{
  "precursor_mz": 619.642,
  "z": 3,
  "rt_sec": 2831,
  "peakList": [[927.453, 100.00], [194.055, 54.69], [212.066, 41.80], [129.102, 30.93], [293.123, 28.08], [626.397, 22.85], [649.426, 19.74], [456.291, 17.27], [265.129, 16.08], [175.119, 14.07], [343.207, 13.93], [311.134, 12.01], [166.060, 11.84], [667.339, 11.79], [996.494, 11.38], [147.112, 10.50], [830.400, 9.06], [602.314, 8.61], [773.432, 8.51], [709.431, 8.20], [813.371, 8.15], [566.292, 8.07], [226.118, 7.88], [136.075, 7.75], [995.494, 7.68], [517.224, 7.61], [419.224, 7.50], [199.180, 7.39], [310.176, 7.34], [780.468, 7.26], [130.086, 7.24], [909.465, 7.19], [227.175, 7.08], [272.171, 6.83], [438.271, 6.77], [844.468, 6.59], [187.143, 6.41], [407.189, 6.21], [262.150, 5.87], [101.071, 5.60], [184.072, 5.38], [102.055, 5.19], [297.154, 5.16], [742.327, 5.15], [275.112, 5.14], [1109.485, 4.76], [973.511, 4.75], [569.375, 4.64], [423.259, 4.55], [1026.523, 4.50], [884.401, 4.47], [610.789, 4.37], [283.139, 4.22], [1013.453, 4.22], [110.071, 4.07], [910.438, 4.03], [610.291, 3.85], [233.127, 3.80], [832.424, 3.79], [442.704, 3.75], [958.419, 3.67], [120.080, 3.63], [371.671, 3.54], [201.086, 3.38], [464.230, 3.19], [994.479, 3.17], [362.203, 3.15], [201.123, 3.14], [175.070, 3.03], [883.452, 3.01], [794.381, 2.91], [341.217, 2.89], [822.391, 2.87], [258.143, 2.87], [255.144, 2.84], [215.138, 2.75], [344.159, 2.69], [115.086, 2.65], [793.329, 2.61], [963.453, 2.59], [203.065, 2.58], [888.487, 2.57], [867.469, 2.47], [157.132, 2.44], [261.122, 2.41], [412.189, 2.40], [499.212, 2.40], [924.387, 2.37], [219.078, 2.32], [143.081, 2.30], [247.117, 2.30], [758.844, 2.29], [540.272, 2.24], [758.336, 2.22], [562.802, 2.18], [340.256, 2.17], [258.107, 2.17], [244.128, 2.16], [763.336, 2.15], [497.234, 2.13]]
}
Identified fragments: y1 (175.119) | y2 (272.171) | y3 (343.207) | y4 (456.291) | y5 (569.375) | y6 (626.397) | y7 (773.432) | y8 (844.468) | y9 (973.511) | b2 (203.065) | b5 (517.224) | b7^2 (371.671) | b8 (813.371) | b8^2 (407.189) | b9 (884.401) | b9^2 (442.704) | b10 (1013.453) | y2-NH3 (255.144) | y7-CH4SO (709.431) | y8-CH4SO (780.468) | b5-H2O (499.212) | a2 (175.070) | immonium Q (101.071) | immonium E (102.055)
Leading candidate: DSDKAPQAAEAM[Oxidation]GLIAPR
Match confidence: 0.99
Mods: oxidation on M12
Formula: C77H129N23O28S
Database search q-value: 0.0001
From protein: Acetyl-coenzyme A carboxylase carboxyl transferase subunit alpha (accA, Q9KPW8)
Location: 240-257
Taxon: Vibrio cholerae
Order not shown by the fragments: D1-S2, D3-A5, P6-Q7

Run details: Origin (species): Vibrio cholerae O1 biovar El Tor str. N16961. Experimental condition: material: cell lysate immunoprecipitate; genotype: wild type with SPA-tagged vcdP over-expression plasmid; treatment: anti-FLAG pull-down; medium: LB; time: mid-log phase. The protein sample was treated with trypsin for digestion. Data were collected with HCD fragmentation on Q Exactive Plus.